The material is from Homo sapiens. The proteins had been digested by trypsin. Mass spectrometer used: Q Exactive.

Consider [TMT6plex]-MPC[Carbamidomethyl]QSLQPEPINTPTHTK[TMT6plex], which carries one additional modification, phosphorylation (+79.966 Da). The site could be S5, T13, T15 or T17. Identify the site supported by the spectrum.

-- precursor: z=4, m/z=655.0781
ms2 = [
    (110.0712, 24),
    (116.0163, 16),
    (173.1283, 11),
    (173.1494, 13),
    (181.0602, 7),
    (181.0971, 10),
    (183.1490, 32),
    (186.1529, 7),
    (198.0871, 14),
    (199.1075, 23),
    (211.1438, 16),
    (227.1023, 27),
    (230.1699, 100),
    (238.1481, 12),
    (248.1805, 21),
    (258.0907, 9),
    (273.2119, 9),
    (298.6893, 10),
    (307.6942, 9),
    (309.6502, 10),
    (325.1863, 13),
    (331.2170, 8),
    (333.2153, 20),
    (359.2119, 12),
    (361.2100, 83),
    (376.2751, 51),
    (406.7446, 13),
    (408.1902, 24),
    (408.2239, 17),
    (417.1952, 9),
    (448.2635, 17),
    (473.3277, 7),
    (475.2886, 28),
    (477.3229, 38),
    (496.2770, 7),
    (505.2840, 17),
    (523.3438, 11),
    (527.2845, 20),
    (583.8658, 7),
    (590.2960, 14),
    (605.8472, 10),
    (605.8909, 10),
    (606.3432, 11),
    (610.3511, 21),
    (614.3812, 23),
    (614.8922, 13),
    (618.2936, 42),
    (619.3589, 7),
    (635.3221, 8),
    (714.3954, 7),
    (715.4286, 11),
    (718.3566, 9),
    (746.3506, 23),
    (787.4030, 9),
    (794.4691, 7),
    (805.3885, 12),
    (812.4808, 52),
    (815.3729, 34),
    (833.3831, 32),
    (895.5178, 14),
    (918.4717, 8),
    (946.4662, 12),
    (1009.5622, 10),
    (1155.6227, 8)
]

T13 accounts for y5(2+) at 406.7446, y4 at 715.4286 and y5 at 812.4808, which T15 cannot do. T13 fits y2 at 477.3229, y3 at 614.3812 and y5 at 812.4808; the alternative, T17, fails to. Ion evidence (b5 at 833.3831 and b6 at 946.4662) fits T13, not S5. Assigned site T13: [TMT6plex]-MPC[Carbamidomethyl]QSLQPEPINT[Phospho]PTHTK[TMT6plex].

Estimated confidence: very high
Fragment assignments: 110.07 is imm H | 181.10 is int PT-18 | 183.15 is int PI-28 | 199.11 is int PT | 211.14 is int PI | 227.10 is int PE | 230.17 is whole tag | 258.09 is int PC[Carbamidomethyl] | 298.69 is y3-18(2+) | 307.69 is y3(2+) | 325.19 is int PIN | 333.22 is a1 | 361.21 is b1 | 376.28 is y1 | 406.74 is y5(2+) | 448.26 is y6-98(2+) | 477.32 is y2 | 505.28 is y7-98(2+) | 590.30 is a3 | 610.35 is y9-98(2+) | 614.38 is y3 | 618.29 is b3 | 715.43 is y4 | 718.36 is a4 | 746.35 is b4 | 794.47 is y5-18 | 805.39 is a5 | 812.48 is y5 | 815.37 is b5-18 | 833.38 is b5 | 895.52 is y6-98 | 918.47 is a6 | 946.47 is b6 | 1009.56 is y7-98